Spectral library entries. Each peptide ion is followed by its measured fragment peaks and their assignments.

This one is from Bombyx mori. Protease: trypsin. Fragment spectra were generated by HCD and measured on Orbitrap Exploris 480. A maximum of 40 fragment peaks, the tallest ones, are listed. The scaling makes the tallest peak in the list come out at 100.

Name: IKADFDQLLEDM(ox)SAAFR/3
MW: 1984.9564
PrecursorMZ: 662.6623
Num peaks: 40
158.093 18 y1-17
175.120 95 y1
187.109 20
187.144 21
199.181 23
201.124 24
215.140 22 internal LE-28
229.119 25
243.134 19 internal LE
244.094 16 internal DQ
305.161 19 y2-17
322.188 84 y2
329.193 29
342.163 18
370.175 18
393.226 41 y3
428.261 18
464.263 45 y4
551.296 85 y5
634.333 47 y6-64
647.356 35
690.336 34
698.332 34 y6
707.375 17
749.355 69 y7-64
801.382 18 b7-17
809.405 17
813.360 61 y7
818.407 100 b7
860.392 28
878.404 100 y8-64
893.497 23
914.479 18
924.389 24 y8-18
931.492 75 b8
942.401 86 y8
991.489 47 y9-64
1002.439 50
1055.487 38 y9
1093.617 26
Posterior probability: 99%

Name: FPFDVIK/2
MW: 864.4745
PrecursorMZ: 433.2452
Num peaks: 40
120.081 100 immonium F
129.102 14 y1-18
130.086 11 y1-17
147.113 22 y1
158.093 5
175.120 3
183.150 5
187.144 2
217.134 14 a2
231.114 2
245.129 8 b2
259.144 3
260.197 8 y2
263.104 3 internal FD
267.109 4
272.161 2
303.203 4
320.134 2
338.146 7
359.266 4 y3
359.710 37 y6^2+
360.155 18 internal PFD
362.172 9 internal FDV
416.288 3
431.231 9
450.246 5
451.232 6
459.225 22 internal PFDV
474.294 8 y4
517.333 5
544.317 2
563.333 4
564.318 4
572.313 3 internal PFDVI
578.296 2
603.326 3
621.362 22 y5
660.387 3
664.404 3
718.415 19 y6
Posterior probability: 99%

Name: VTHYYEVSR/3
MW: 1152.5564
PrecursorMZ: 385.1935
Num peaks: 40
121.085 27
129.103 100
130.087 8
136.076 40 immonium Y
147.113 11
175.119 14 y1
177.103 4
186.124 4
195.089 6
205.098 3
226.156 19
239.115 19
245.126 4 y2-17
258.156 4
260.198 4
262.151 13 y2
268.131 7
286.142 9
318.661 6
338.183 6 b3
361.217 10 y3
371.231 6
381.215 4
399.226 4
402.174 5
448.268 8
449.264 5
477.231 4 y7^2+
490.264 9 y4
527.320 5
543.289 8
545.331 73
564.290 5
607.289 9
620.310 11
621.312 28
653.328 9 y5
673.426 10
798.377 4 y6-18
816.391 17 y6
Posterior probability: 99%